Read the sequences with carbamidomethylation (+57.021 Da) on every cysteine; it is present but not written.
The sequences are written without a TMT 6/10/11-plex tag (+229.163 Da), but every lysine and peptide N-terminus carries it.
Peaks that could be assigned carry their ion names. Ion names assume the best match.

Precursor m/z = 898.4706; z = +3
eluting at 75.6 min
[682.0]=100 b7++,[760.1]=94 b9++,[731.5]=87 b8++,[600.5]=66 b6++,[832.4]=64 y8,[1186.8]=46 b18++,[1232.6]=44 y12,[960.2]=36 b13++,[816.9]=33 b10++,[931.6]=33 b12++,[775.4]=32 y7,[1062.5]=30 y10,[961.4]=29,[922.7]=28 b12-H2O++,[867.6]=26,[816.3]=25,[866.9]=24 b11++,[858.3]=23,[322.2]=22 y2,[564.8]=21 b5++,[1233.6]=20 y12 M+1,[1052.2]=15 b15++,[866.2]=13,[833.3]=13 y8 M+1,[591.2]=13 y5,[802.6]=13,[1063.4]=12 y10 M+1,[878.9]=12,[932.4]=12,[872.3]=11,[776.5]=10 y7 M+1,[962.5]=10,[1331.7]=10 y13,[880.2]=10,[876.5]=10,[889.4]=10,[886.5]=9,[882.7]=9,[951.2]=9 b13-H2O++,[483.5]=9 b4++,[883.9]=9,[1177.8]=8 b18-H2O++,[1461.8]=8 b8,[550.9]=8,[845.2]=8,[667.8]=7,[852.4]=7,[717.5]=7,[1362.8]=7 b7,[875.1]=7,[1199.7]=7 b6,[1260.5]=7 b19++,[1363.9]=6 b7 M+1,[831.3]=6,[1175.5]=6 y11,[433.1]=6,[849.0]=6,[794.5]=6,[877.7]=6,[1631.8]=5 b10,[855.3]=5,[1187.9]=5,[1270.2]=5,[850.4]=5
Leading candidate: KYNTYAYVGLTEGPSPGDFR (prob. 0.99)
Theoretical neutral mass: 2692.3903 Da
Error: -0.1 ppm
Cleavages seen: 13 of 19
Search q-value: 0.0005
Residues whose order the peaks leave open: K1-T4, P14-S15, P16-D18

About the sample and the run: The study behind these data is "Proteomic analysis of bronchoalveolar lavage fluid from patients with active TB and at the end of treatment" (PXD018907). Sample species: Homo sapiens. Exploratory study of the host proteome in bronchoalveolar lavage fluid supernatant from tuberculosis patients, comparing active pretreatment TB cases with clinically cured patients at the end of standard 6-month therapy (one of whom later relapsed). All ten patient samples were multiplexed in a single TMT 10-plex set and fractionated into 10 fractions before LC-MS. BALF supernatant filtered, concentrated, albumin/IgG depleted, acetone precipitated, FASP trypsin digestion, TMT 10-plex labelling, pooled, C18 StageTip high-pH fractionation (10 fractions); nanoLC C18, Orbitrap Fusion Lumos, positive DDA SPS-MS3. Recorded for this sample: material: bronchoalveolar lavage fluid supernatant; mixed groups: active TB pretreatment and end of treatment in one TMT set; extract: albumin and IgG depleted, C18 StageTip fractionated peptides; fraction: fraction 8. Protease: trypsin. MS instrument: Orbitrap Fusion Lumos | fragmentation: CID. Expect fragment mass errors of up to 0.5 m/z.